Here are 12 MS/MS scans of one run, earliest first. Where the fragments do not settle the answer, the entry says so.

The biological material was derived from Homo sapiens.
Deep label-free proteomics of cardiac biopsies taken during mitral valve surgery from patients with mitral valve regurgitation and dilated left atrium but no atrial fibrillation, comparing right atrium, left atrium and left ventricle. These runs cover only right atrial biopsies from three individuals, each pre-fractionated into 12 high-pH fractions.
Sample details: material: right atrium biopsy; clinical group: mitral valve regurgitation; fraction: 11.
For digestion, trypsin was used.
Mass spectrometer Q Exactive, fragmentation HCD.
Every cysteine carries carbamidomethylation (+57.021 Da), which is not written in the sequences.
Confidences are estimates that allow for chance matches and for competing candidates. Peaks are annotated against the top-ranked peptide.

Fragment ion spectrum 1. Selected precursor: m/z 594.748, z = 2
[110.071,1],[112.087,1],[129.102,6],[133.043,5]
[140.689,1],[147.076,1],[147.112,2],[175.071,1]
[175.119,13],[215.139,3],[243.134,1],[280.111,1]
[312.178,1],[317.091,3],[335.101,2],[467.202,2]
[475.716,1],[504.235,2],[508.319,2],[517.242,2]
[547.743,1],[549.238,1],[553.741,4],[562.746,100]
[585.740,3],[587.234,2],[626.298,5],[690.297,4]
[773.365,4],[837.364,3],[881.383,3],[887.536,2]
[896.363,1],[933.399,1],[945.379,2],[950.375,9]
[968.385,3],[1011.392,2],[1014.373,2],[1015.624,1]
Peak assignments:
mz,ion
175.119,y1+ +R
175.071,b2+ +SS
335.101,b3+ +C
1014.373,b9+
690.297,y6-NH3+
837.364,y7-NH3+
317.091,b3-H2O+
950.375,b9-CH4SO+
147.076,a2+
562.746,precursor-CH4SO++
585.740,precursor-H2O++
112.087,imm. R-NH3
133.043,imm. C(cam)
Likeliest peptide: SSCFGGRM(+15.99)DR (confidence 90%)
Explained intensity: 72%
Backbone bonds with an ion: 3 of 9
Observed mass: 1187.481 Da
Order taken from the database: F4-D9

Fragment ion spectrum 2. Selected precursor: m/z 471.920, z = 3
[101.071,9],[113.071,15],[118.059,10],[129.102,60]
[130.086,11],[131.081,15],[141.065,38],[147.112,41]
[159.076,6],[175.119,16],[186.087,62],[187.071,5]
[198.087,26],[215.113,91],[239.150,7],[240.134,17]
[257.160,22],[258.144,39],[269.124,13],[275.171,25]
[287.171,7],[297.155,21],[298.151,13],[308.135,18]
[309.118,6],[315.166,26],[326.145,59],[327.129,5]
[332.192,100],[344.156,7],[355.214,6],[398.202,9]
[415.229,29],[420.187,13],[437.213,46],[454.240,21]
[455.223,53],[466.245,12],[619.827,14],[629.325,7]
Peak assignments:
mz,ion
175.119,y1+ +R
355.214,y5++
159.076,b2+ +SA
420.187,b4+ +NF
619.827,y9-NH3++
141.065,b2-H2O+
131.081,a2+
466.245,precursor-NH3+++
101.071,imm. Q
Likeliest peptide: SANFREHIQRR (confidence 90%)
Explained intensity: 13%
Backbone bonds with an ion: 4 of 10
Observed mass: 1412.738 Da
Order taken from the database: S1-A2, N3-F4, R5-E6, H7-R10

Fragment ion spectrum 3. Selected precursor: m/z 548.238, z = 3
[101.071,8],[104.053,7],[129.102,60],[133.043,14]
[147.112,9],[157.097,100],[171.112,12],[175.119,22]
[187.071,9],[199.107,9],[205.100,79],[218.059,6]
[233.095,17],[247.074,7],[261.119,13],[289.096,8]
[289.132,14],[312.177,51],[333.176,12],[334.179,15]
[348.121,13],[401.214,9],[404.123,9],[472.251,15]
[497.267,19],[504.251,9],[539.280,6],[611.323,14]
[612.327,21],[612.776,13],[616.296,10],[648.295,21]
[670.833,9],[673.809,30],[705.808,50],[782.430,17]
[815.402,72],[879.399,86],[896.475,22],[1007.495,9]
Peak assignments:
mz,ion
175.119,y1+ +R
401.214,y3+ +PE
472.251,y4+ +A
879.399,y7+ +PYM(+15.99)
1007.495,y8+ +K
504.251,y8++
612.776,y10++ +GC
648.295,y11++ +A
705.808,y12++ +D
233.095,b2+ +TM
348.121,b3+ +D
815.402,y7-CH4SO+
616.296,y11-CH4SO++
673.809,y12-CH4SO++
205.100,a2+
289.096,internal AGC
404.123,internal DAGC
104.053,imm. M
133.043,imm. C(cam)
Likeliest peptide: TMDAGCKPYM(+15.99)APER (confidence 99%)
Explained intensity: 53%
Backbone bonds with an ion: 8 of 13
Observed mass: 1641.692 Da
Order taken from the database: T1-M2, G5-C6, P8-M10, P12-E13

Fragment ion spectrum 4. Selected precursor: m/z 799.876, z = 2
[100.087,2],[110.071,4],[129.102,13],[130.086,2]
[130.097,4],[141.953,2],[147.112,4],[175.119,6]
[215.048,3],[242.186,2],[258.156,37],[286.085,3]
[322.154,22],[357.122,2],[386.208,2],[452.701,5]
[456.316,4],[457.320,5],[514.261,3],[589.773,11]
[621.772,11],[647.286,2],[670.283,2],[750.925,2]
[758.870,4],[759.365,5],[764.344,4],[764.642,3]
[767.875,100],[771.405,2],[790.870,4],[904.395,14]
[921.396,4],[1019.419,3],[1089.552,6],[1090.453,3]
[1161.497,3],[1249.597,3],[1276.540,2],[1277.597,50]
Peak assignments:
mz,ion
175.119,y1+ +R
322.154,y2+ +M(+15.99)
621.772,y9++
242.186,b2+ +LK
764.344,b6+
1277.597,b10+
258.156,y2-CH4SO+
771.405,y6-CH4SO+
589.773,y9-CH4SO++
670.283,y10-H2O++
1249.597,a10+
767.875,precursor-CH4SO++
790.870,precursor-H2O++
514.261,internal EDLR
Likeliest peptide: LKDYEDLREDM(+15.99)R (confidence 90%)
Explained intensity: 70%
Backbone bonds with an ion: 5 of 11
Observed mass: 1597.737 Da
Order taken from the database: L1-K2, Y4-D6, L7-D10

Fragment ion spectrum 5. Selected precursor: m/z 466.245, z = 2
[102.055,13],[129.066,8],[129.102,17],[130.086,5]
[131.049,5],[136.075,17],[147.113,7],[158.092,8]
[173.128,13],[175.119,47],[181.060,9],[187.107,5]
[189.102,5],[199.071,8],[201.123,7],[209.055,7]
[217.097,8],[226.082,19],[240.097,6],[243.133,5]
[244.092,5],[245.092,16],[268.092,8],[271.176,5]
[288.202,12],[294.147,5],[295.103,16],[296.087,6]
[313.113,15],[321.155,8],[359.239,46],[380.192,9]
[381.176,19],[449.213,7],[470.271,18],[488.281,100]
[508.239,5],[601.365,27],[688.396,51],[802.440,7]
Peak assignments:
mz,ion
175.119,y1+ +R
288.202,y2+ +I
359.239,y3+ +A
488.281,y4+ +E
601.365,y5+ +L
688.396,y6+ +S
802.440,y7+ +N
244.092,b2+ +EN
158.092,y1-NH3+
271.176,y2-NH3+
470.271,y4-H2O+
226.082,b2-H2O+
313.113,b3-H2O+
102.055,a1+
173.128,internal SL-CO
201.123,internal SL
243.133,internal LE
Likeliest peptide: ENSLEAIR (confidence 99%)
Explained intensity: 66%
Backbone bonds with an ion: 7 of 7
Observed mass: 930.475 Da
Order taken from the database: none

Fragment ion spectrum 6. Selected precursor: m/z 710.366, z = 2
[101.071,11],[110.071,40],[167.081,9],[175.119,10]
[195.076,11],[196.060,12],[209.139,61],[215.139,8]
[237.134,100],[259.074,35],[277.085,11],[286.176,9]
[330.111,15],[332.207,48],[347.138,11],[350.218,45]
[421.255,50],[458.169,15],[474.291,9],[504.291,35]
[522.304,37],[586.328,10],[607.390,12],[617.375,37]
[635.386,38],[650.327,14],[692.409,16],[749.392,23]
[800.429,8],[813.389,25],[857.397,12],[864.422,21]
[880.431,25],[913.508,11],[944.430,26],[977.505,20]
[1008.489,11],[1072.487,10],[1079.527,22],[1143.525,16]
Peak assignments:
mz,ion
864.422,y8+
977.505,y9+ +I
800.429,y8-CH4SO+
913.508,y9-CH4SO+
101.071,a2+
Likeliest peptide: AGQSVIGLQM(+15.99)GTNK (confidence 60%)
Observed mass: 1418.717 Da

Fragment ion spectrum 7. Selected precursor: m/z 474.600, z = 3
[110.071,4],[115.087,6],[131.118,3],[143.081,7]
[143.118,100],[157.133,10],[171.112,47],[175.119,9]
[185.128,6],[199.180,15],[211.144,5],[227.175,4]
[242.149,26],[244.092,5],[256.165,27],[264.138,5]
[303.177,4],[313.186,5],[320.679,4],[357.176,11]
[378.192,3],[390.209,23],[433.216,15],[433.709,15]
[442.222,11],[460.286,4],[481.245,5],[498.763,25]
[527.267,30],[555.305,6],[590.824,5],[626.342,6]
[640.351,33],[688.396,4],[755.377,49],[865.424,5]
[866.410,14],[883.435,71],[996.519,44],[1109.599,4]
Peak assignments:
mz,ion
175.119,y1+ +R
303.177,y2+ +Q
390.209,y3+ +S
527.267,y4+ +H
264.138,y4++
640.351,y5+ +I
320.679,y5++
755.377,y6+ +D
378.192,y6++
883.435,y7+ +Q
442.222,y7++
996.519,y8+ +I
498.763,y8++
1109.599,y9+ +I
555.305,y9++
590.824,y10++ +A
626.342,y11++ +A
171.112,b2+ +AV
242.149,b3+ +A
313.186,b4+ +A
865.424,y7-H2O+
866.410,y7-NH3+
433.216,y7-H2O++
433.709,y7-NH3++
143.118,a2+
115.087,internal AA-CO
143.081,internal AA
157.133,internal AI-CO
185.128,internal AI
199.180,internal II-CO
227.175,internal II
244.092,internal QD
256.165,internal AAI
357.176,internal IQD
110.071,imm. H
Likeliest peptide: AVAAIIQDIHSQR (confidence 99%)
Explained intensity: 97%
Backbone bonds with an ion: 11 of 12
Observed mass: 1420.778 Da
Order taken from the database: A1-V2

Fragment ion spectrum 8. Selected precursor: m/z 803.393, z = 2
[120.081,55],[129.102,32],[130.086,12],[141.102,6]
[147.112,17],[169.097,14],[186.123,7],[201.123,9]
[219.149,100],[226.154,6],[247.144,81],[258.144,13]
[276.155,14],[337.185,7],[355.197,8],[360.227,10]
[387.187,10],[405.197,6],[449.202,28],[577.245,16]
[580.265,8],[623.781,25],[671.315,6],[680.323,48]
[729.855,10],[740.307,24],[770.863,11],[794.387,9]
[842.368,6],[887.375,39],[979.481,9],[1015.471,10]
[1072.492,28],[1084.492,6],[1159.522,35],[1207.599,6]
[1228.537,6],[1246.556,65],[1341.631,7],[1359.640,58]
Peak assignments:
mz,ion
147.112,y1+ +K
276.155,y2+ +E
405.197,y3+ +E
577.245,y5+ +GD
740.307,y6+ +Y
887.375,y7+ +F
1015.471,y8+ +K
1072.492,y9+ +G
1159.522,y10+ +S
580.265,y10++
1246.556,y11+ +S
623.781,y11++
1359.640,y12+ +L
680.323,y12++
729.855,y13++ +V
247.144,b2+ +FV
360.227,b3+ +L
129.102,y1-H2O+
130.086,y1-NH3+
258.144,y2-H2O+
387.187,y3-H2O+
1228.537,y11-H2O+
1341.631,y12-H2O+
671.315,y12-H2O++
219.149,a2+
794.387,precursor-H2O++
186.123,internal GK
201.123,internal LS
120.081,imm. F
Likeliest peptide: FVLSSGKFYGDEEK (confidence 99%)
Explained intensity: 88%
Backbone bonds with an ion: 12 of 13
Observed mass: 1604.771 Da
Order taken from the database: G10-D11

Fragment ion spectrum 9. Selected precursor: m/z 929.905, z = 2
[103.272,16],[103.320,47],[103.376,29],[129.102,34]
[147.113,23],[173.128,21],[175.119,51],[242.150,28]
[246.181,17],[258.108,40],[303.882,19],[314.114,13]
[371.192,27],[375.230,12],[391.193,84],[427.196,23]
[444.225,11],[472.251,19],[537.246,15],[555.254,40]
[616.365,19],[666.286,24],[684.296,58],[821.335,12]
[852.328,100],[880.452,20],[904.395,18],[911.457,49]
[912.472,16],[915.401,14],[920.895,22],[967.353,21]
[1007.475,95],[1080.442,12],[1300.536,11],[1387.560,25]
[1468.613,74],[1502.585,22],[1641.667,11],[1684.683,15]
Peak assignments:
mz,ion
175.119,y1+ +R
391.193,y3+ +SE
852.328,y6+ +CWD
967.353,y7+ +D
1080.442,y8+ +I
1300.536,y10+ +GY
1387.560,y11+ +S
1502.585,y12+ +D
472.251,b4+
1007.475,b9+
1468.613,b12+ +CWD
1684.683,b14+ +SE
1641.667,y13-NH3+
821.335,y13-NH3++
173.128,a2+
920.895,precursor-H2O++
Likeliest peptide: SIRDSGYIDCWDSER (confidence 99%)
Explained intensity: 49%
Backbone bonds with an ion: 8 of 14
Observed mass: 1857.795 Da
Order taken from the database: S1-R3, G6-Y7, C10-D12, S13-E14

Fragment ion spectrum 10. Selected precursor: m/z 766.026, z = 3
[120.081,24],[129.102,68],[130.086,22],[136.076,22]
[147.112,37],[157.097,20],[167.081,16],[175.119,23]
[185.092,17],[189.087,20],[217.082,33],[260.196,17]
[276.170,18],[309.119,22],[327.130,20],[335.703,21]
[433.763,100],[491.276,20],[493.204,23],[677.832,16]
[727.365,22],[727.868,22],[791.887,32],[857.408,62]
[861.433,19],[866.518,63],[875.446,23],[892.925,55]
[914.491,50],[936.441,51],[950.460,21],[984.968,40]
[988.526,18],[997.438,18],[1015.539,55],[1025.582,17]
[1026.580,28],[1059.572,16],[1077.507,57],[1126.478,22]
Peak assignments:
mz,ion
175.119,y1+ +R
997.438,y9+
1126.478,y10+ +E
120.081,imm. F
Likeliest peptide: VEGHVFPEFKESDAMFAAER (confidence 60%)
Observed mass: 2295.056 Da

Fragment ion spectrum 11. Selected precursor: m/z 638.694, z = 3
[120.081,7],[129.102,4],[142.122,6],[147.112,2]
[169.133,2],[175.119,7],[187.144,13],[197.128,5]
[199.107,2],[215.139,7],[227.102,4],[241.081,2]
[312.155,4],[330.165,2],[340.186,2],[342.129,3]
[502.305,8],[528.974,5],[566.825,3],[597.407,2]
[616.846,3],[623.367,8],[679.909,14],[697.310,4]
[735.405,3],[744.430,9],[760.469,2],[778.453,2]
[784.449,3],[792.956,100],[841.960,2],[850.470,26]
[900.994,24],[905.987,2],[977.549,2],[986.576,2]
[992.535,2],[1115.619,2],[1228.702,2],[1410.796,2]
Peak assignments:
mz,ion
175.119,y1+ +R
597.407,y5+
760.469,y6+ +Y
502.305,y8++ +SR
566.825,y9++ +E
623.367,y10++ +L
679.909,y11++ +I
744.430,y12++ +E
792.956,y13++ +P
528.974,y13+++
850.470,y14++ +D
900.994,y15++ +T
215.139,b2+ +IT
330.165,b3+ +D
986.576,y8-NH3+
1115.619,y9-NH3+
1228.702,y10-NH3+
784.449,y13-NH3++
841.960,y14-NH3++
197.128,b2-H2O+
312.155,b3-H2O+
187.144,a2+
199.107,internal PE-CO
227.102,internal PE
340.186,internal PEI
342.129,internal DPE
Likeliest peptide: ITDPEILESRYPVILR (confidence 99%)
Explained intensity: 86%
Backbone bonds with an ion: 11 of 15
Observed mass: 1913.060 Da
Order taken from the database: S9-R10, P12-L15

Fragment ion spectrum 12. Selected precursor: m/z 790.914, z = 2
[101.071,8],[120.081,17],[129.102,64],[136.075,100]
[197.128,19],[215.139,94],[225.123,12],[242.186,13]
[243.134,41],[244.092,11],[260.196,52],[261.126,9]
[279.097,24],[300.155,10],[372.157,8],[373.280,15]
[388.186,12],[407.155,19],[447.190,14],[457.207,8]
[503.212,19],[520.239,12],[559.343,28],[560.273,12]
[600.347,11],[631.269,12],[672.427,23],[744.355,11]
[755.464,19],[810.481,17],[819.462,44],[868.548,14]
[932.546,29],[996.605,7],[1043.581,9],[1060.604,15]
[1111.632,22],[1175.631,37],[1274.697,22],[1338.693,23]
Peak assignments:
mz,ion
260.196,y2+ +KL
373.280,y3+ +I
559.343,y5+ +GE
672.427,y6+ +L
819.462,y7+ +M(+15.99)
932.546,y8+ +I
1060.604,y9+ +Q
1175.631,y10+ +D
1338.693,y11+ +Y
243.134,b2+ +EL
242.186,y2-H2O+
755.464,y7-CH4SO+
868.548,y8-CH4SO+
996.605,y9-CH4SO+
1043.581,y9-NH3+
1111.632,y10-CH4SO+
1274.697,y11-CH4SO+
225.123,b2-H2O+
388.186,b3-H2O+
503.212,b4-H2O+
631.269,b5-H2O+
744.355,b6-H2O+
215.139,a2+
244.092,internal DQ
261.126,internal IM(+15.99)
279.097,internal YD
300.155,internal LGE
407.155,internal YDQ
447.190,internal M(+15.99)LGE
520.239,internal LYDQ
101.071,imm. Q
136.075,imm. Y
Likeliest peptide: ELYDQIM(+15.99)LGEIKL (confidence 99%)
Explained intensity: 83%
Backbone bonds with an ion: 9 of 12
Observed mass: 1579.813 Da
Order taken from the database: E1-L2, G9-E10, K12-L13